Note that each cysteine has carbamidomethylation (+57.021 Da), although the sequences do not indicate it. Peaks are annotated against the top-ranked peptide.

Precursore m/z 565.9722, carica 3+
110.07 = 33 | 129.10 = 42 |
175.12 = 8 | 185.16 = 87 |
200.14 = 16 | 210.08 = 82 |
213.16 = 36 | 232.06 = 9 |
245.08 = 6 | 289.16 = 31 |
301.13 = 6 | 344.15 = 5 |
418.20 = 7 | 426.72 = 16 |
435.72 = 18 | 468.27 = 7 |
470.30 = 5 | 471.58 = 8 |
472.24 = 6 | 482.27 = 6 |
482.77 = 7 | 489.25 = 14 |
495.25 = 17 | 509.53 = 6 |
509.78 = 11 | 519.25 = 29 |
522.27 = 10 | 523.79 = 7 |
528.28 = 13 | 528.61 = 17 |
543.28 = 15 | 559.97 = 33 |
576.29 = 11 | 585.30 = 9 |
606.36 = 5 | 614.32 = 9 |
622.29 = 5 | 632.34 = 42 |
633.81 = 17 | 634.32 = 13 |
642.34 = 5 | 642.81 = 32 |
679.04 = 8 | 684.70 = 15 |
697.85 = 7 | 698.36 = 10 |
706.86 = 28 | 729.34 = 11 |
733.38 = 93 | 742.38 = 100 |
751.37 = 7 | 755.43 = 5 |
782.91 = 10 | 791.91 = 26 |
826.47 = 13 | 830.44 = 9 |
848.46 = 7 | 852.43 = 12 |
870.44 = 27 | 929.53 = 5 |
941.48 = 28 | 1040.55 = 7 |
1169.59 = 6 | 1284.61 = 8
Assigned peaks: y1 +R = 175.12, y2 +N = 289.16, y3 +E = 418.20, y4 +T = 519.25, y5 +L = 632.34, y6 +T = 733.38, y7 +H = 870.44, y7^2 = 435.72, y8 +A = 941.48, y9 +V = 1040.55, y10 +E = 1169.59, y10^2 = 585.30, y11 +D = 1284.61, y11^2 = 642.81, y12^2 +K = 706.86, y12^3 = 471.58, y13^2 +A = 742.38, y13^3 = 495.25, y14^2 +V = 791.91, y14^3 = 528.28, b2 +IV = 213.16, b7 = 755.43, b8 +A = 826.47, b9^2 +H = 482.27, y5-H2O = 614.32, y7-H2O = 852.43, y7-H2O^2 = 426.72, y10-H2O^2 = 576.29, y11-H2O^2 = 633.81, y12-H2O^2 = 697.85, y14-H2O^2 = 782.91, b10-H2O^2 = 523.79, a2 = 185.16, parent-H2O^3 = 559.97, parent^2 = 848.46, int(AK) = 200.14, int(DE) = 245.08, int(DEV) = 344.15, int(KDEV) = 472.24, H immonium = 110.07, b9^2 13C = 482.77, y14^3 13C = 528.61, y12-H2O^2 13C = 698.36
Peptide: IVAKDEVAHTLTENR (prob. 99%)
Modifications: none
Calculated monoisotopic mass: 1694.8951 Da
Precursor mass error: -0.2 ppm
Organism: Homo sapiens
Residues the ladder does not order: none

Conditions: Sample origin: Homo sapiens. These are HCD spectra.